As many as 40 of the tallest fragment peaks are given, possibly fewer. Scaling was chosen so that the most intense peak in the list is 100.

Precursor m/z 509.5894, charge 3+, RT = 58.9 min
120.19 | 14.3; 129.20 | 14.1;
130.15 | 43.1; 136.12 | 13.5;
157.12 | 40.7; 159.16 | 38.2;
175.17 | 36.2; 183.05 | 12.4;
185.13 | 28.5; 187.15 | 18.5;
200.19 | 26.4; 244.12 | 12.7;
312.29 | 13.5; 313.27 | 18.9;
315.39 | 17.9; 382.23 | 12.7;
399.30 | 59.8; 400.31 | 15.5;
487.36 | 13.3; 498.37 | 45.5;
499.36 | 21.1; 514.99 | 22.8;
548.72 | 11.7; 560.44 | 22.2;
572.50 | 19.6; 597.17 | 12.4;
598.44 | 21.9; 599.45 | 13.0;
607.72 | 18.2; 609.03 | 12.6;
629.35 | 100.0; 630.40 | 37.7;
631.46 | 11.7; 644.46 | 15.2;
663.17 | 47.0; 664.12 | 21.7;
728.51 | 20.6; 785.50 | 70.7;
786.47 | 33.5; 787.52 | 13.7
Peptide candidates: {"LAQAN[Deamidated]GWGVMVSHR": "good, 90%"}
Calculated monoisotopic mass: 1525.7460 Da
Precursor mass error: +0.3 ppm
Intensity explained: 62%
Cleavages seen: 11 of 13
From protein: Alpha-enolase (ENO1, P06733)
Residues: 359-372
Organism: Homo sapiens
Neutral mass: 1525.746 Da
Order not shown by the fragments: L1-A2, G6-W7
Ions assigned: 175.17 = y1+, 312.29 = y2+, 399.30 = y3+, 200.19 = y3++, 498.37 = y4+, 629.35 = y5+, 315.39 = y5++, 728.51 = y6+, 785.50 = y7+, 514.99 = y9++, 572.50 = y10++, 185.13 = b2+, 313.27 = b3+, 157.12 = a2+ or y1-H2O+, 382.23 = y3-NH3+ or y10+++, 159.16 = W immonium, 630.40 = y5+ isotope, 786.47 = y7+ isotope

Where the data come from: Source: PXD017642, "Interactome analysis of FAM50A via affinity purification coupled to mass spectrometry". Sample from Homo sapiens. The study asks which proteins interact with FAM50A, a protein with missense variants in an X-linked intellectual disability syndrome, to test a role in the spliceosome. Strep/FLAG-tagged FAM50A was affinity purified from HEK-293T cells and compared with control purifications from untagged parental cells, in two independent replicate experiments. Sample conditions: strain: HEK-293T/17; material: cells, whole-cell extract; extract: streptavidin affinity purification, on-bead tryptic digest. Enzyme: trypsin. Spectra were acquired by HCD fragmentation; the instrument was Orbitrap Fusion. Expect fragment mass errors of up to 0.5 m/z.